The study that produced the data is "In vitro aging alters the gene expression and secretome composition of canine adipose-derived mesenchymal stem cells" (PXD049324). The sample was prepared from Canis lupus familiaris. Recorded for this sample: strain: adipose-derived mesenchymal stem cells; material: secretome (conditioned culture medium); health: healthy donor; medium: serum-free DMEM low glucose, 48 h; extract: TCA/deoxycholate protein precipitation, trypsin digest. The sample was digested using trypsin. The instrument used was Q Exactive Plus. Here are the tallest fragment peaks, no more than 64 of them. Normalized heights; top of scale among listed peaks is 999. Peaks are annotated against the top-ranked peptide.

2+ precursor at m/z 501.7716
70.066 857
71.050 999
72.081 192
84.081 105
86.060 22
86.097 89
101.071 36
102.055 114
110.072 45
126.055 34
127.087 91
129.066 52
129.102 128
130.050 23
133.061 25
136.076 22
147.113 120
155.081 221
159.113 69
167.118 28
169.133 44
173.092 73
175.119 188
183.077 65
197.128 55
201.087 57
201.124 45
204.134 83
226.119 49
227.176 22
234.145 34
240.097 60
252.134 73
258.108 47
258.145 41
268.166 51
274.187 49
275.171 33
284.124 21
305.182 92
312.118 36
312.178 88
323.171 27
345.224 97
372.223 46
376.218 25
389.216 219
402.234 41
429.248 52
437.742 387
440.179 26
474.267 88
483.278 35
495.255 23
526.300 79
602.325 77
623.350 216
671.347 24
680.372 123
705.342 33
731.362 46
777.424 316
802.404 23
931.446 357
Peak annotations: 147.113 = y1, 204.134 = y2, 275.171 = y3, 372.223 = y4, 429.248 = y5, 526.300 = y6, 623.350 = y7, 312.178 = y7++, 680.372 = y8, 777.424 = y9, 389.216 = y9++, 437.742 = y10++, 129.066 = b2, 226.119 = b3, 323.171 = b4, 129.102 = y1-H2O, 258.145 = y3-NH3, 101.071 = a2, 127.087 = int(GP-CO), 155.081 = int(GP), 252.134 = int(GPP), 70.066 = immonium P, 84.081 = immonium K-NH3
Sequence: AGPPGPPGPAGK [0.99]
PTMs: none
Mass error: -0.8 ppm
Peptide ends: one end was not made by the enzyme